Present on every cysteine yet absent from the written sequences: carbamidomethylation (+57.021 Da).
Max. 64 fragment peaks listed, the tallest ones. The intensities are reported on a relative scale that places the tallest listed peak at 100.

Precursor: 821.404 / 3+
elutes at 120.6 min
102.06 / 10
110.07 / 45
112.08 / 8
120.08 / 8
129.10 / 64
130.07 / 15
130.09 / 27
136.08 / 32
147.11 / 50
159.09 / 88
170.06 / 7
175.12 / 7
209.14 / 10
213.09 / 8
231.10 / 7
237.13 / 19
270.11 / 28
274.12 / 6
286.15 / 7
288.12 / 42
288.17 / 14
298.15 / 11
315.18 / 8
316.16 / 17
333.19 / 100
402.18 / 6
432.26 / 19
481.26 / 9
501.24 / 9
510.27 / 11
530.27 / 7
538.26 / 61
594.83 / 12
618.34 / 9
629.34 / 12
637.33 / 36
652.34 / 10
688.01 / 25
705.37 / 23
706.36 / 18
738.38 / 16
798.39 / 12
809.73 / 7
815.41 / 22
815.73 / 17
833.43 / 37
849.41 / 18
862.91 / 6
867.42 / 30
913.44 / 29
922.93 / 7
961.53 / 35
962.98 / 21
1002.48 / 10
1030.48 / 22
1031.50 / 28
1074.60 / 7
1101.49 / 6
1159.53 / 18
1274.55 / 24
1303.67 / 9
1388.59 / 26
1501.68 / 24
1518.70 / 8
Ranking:
1) (fo)-TTGLHVTEYEDNLKQSWVWK, 0.50
2) TT(fo)GLHVTEYEDNLKQSWVWK, 0.25
3) T(fo)TGLHVTEYEDNLKQSWVWK, 0.10
The peaks do not settle the modification site.
Observed mass: 2461.190 Da
Annotation, assuming the first:
102.06	a1+
110.07	imm H
129.10	y1-H2O+
130.09	y1-NH3+
136.08	imm Y
147.11	y1+
159.09	imm W
209.14	int. HV-CO
213.09	b2-H2O+
231.10	b2+
237.13	int. HV
270.11	b3-H2O+
274.12	int. SW
286.15	int. WV
288.12	b3+
315.18	y2-H2O+
316.16	y2-NH3+
333.19	y2+
402.18	int. QSW
432.26	y3+
481.26	y7++
501.24	int. QSWV
510.27	a5+
530.27	int. KQSW
538.26	b5+
594.83	y9++
618.34	y4+
637.33	b6+
652.34	y10++
705.37	y5+
738.38	b7+
798.39	y12++
815.41	b14++
815.73	precursor-NH3+++
833.43	y6+
849.41	b8-H2O+
862.91	y13++
867.42	b8+
913.44	y14++
922.93	b16++
961.53	y7+
962.98	y15++
1030.48	b9+
1031.50	y16++
1074.60	y8+
1159.53	b10+
1274.55	b11+
1303.67	y10+
1388.59	b12+
1501.68	b13+

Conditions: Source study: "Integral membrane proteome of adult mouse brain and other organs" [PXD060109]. In terms of species, the sample is from Mus musculus. Conditions of this sample: genotype: wild type; material: heart; extract: integral membrane fraction (carbonate-extracted); time: adult. Peptides were produced with trypsin as the protease.